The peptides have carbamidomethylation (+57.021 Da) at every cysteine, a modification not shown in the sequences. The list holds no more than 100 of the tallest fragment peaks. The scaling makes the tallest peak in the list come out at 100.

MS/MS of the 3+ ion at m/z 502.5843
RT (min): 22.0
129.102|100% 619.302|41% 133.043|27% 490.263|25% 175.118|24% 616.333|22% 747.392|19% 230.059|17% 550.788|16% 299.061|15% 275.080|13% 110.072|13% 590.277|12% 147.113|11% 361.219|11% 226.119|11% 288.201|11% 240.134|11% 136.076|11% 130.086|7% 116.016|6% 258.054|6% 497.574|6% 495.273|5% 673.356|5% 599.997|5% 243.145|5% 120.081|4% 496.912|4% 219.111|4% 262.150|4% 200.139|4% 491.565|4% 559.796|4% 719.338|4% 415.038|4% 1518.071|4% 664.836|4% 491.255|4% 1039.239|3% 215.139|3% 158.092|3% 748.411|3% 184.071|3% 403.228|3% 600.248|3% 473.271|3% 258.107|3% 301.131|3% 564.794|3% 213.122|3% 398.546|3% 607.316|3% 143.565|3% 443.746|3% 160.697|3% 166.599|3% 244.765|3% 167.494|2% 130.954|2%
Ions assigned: 175.118 = y1, 262.150 = y2, 361.219 = y3, 490.263 = y4, 619.302 = y5, 747.392 = y6, 495.273 = y8^2, 559.796 = y9^2, 616.333 = y10^2, 673.356 = y11^2, 275.080 = b2, 158.092 = y1-17, 550.788 = y9-18^2, 664.836 = y11-17^2, 258.054 = b2-17, 133.043 = a1, 496.912 = precursor-17^3, 243.145 = internal-NK
Peptide call: CNLENKKEEVSR (very strong, 99%)
Molecular formula: C60H104N20O23S; Monoisotopic mass: 1504.7304 Da; Precursor error: +0.5 ppm; Organism: Homo sapiens; Measured neutral mass: 1504.731 Da; Order taken from the database: N5-K6

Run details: The biological material was derived from Homo sapiens. Recorded for this sample: material: cultured cells; fraction: HILIC fraction 14. Proteins were proteolysed with trypsin. For these spectra the fragmentation method was HCD.